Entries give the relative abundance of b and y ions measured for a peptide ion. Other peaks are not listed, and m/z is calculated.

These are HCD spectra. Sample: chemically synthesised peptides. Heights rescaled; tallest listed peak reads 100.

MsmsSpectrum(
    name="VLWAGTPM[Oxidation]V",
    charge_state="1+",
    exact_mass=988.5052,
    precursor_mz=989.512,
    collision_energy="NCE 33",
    peakList=[(213.1598, 3, "b2"), (265.1216, 14, "y2"), (362.1744, 100, "y3"), (399.2391, 7, "b3"), (463.2221, 4, "y4"), (470.2762, 4, "b4"), (527.2977, 2, "b5"), (628.3453, 3, "b6")]
)

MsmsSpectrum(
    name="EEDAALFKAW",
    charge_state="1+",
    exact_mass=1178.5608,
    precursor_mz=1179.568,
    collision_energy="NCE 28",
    peakList=[(259.0925, 5, "b2"), (276.1343, 5, "y2"), (374.1194, 12, "b3"), (404.2292, 67, "y3"), (445.1565, 16, "b4"), (516.1936, 83, "b5"), (551.2977, 54, "y4"), (629.2777, 71, "b6"), (664.3817, 16, "y5"), (735.4188, 7, "y6"), (776.3461, 32, "b7"), (806.4559, 10, "y7"), (904.4411, 11, "b8"), (921.4828, 4, "y8"), (975.4782, 100, "b9"), (1050.5255, 1, "y9")]
)

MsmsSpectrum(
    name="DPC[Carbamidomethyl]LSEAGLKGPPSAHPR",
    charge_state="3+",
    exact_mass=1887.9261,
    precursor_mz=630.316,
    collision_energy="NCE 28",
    peakList=[(175.1190, 3, "y1"), (213.0870, 8, "b2"), (272.1717, 6, "y2"), (332.6799, 2, "y6^2+"), (373.1176, 28, "b3"), (381.2063, 12, "y7^2+"), (409.2306, 2, "y3"), (409.7170, 7, "y8^2+"), (473.7645, 9, "y9^2+"), (480.2677, 1, "y4"), (486.2017, 10, "b4"), (558.8173, 13, "y11^2+"), (564.7713, 2, "b11^2+"), (567.2997, 3, "y5"), (573.2337, 4, "b5"), (594.3358, 23, "y12^2+"), (658.8571, 15, "y13^2+"), (664.3525, 12, "y6"), (702.3731, 100, "y14^2+"), (758.9152, 45, "y15^2+"), (761.4053, 14, "y7"), (773.3134, 3, "b7"), (818.4268, 30, "y8"), (838.9305, 41, "y16^2+"), (943.4189, 4, "b9"), (946.5217, 6, "y9"), (1071.5139, 1, "b10"), (1116.6272, 1, "y11"), (1128.5354, 2, "b11")]
)

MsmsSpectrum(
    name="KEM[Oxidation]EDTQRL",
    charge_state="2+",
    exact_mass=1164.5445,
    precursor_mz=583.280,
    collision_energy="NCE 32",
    peakList=[(132.1019, 3, "y1"), (258.1448, 17, "b2"), (288.2030, 11, "y2"), (405.1802, 7, "b3"), (416.2616, 13, "y3"), (454.7108, 7, "y7^2+"), (517.3093, 87, "y4"), (517.7322, 26, "b8^2+"), (519.2321, 4, "y8^2+"), (534.2228, 7, "b4"), (632.3362, 54, "y5"), (649.2498, 27, "b5"), (750.2974, 6, "b6"), (761.3788, 69, "y6"), (908.4142, 93, "y7"), (1037.4568, 100, "y8")]
)

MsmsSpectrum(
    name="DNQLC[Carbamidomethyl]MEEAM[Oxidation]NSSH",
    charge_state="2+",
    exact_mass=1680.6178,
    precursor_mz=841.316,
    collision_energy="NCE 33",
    peakList=[(156.0768, 72, "y1"), (230.0771, 53, "b2"), (243.1088, 27, "y2"), (330.1408, 19, "y3"), (358.1357, 100, "b3"), (444.1837, 27, "y4"), (471.2198, 30, "b4"), (591.2191, 22, "y5"), (606.2099, 3, "y10^2+"), (631.2504, 5, "b5"), (662.2562, 27, "y6"), (791.2988, 22, "y7"), (920.3414, 20, "y8"), (1051.3820, 25, "y9"), (1211.4126, 25, "y10"), (1324.4966, 7, "y11")]
)

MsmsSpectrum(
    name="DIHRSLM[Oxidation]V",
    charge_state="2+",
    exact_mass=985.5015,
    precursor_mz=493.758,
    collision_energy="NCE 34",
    peakList=[(118.0863, 24, "y1"), (229.1183, 24, "b2"), (261.6428, 5, "b4^2+"), (265.1216, 29, "y2"), (305.1588, 24, "b5^2+"), (361.7008, 51, "b6^2+"), (366.1772, 17, "b3"), (378.2057, 7, "y3"), (379.7025, 100, "y6^2+"), (435.2185, 66, "b7^2+"), (436.2446, 17, "y7^2+"), (522.2783, 15, "b4"), (609.3104, 17, "b5"), (621.3389, 29, "y5"), (722.3944, 32, "b6"), (758.3978, 46, "y6"), (869.4298, 7, "b7")]
)

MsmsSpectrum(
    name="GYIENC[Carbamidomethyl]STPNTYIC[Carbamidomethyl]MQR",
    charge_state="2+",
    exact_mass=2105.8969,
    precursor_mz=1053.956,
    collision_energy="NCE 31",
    peakList=[(175.1190, 6, "y1"), (221.0921, 8, "b2"), (303.1775, 4, "y2"), (334.1761, 7, "b3"), (434.2180, 4, "y3"), (463.2187, 2, "b4"), (577.2617, 3, "b5"), (591.7734, 1, "y9^2+"), (594.2487, 18, "y4"), (707.3327, 12, "y5"), (737.2923, 2, "b6"), (870.3961, 10, "y6"), (971.4437, 7, "y7"), (1085.4867, 5, "y8"), (1182.5394, 100, "y9"), (1283.5872, 20, "y10"), (1370.6191, 24, "y11"), (1530.6498, 15, "y12"), (1644.6927, 11, "y13"), (1773.7354, 5, "y14")]
)

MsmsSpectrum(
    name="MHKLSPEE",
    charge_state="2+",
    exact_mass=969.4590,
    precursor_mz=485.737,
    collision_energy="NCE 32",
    peakList=[(148.0604, 65, "y1"), (269.1067, 100, "b2"), (277.1030, 11, "y2"), (347.6889, 16, "b6^2+"), (374.1558, 73, "y3"), (397.2016, 17, "b3"), (412.2102, 24, "b7^2+"), (420.2165, 63, "y7^2+"), (461.1878, 19, "y4"), (510.2857, 26, "b4"), (597.3177, 33, "b5"), (702.3668, 55, "y6"), (823.4131, 6, "b7"), (839.4258, 38, "y7")]
)